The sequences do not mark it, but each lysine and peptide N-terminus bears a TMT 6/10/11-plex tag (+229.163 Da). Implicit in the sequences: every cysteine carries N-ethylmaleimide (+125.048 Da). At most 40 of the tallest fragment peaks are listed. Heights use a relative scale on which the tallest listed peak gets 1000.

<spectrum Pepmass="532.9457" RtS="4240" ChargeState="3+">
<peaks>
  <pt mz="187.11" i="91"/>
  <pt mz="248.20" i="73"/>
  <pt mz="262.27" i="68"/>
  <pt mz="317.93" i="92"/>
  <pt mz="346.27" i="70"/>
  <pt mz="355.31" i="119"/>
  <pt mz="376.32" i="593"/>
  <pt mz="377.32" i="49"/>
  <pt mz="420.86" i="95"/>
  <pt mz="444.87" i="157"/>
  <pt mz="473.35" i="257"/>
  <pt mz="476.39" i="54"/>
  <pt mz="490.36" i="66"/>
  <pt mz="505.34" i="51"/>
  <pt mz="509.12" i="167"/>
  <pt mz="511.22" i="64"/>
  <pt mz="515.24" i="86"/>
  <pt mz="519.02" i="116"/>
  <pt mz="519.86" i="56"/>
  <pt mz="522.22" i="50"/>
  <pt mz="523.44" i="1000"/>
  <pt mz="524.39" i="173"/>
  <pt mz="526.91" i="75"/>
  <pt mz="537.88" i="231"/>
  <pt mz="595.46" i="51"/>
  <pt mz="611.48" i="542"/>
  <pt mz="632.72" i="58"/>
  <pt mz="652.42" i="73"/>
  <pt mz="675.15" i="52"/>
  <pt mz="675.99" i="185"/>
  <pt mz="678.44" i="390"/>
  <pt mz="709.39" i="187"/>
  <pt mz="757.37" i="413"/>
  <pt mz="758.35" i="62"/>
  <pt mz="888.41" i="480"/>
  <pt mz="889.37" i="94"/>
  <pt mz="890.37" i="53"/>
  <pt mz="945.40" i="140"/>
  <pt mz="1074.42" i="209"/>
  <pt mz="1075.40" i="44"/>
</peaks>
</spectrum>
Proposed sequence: ADCLMGEFK
Confidence: 99%
PTMs: only the fixed ones
Calculated monoisotopic mass: 1595.8093 Da
Cleavages seen: 5 of 8
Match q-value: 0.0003
Taxon: Mus musculus
Interpreted peaks:
  262.27 y2++
  346.27 y4-H2O++
  355.31 y4++
  376.32 y1
  377.32 y1 M+1
  420.86 y5++
  444.87 b5++
  473.35 b6++
  505.34 y2-H2O
  523.44 y2
  524.39 y2 M+1
  526.91 parent-H2O+++
  537.88 b7++
  611.48 b8++
  652.42 y3
  709.39 y4
  757.37 b4
  758.35 b4 M+1
  888.41 b5
  889.37 b5 M+1
  945.40 b6
  1074.42 b7
  1075.40 b7 M+1

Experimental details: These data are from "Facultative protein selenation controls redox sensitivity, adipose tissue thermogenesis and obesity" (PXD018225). Sample origin: Mus musculus. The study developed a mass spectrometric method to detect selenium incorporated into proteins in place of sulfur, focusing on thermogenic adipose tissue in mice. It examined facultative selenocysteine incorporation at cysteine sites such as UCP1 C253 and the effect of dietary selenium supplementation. Enzyme: trypsin. Instrument: LTQ Orbitrap Velos, CID. Fragment m/z values are accurate only to about 0.5.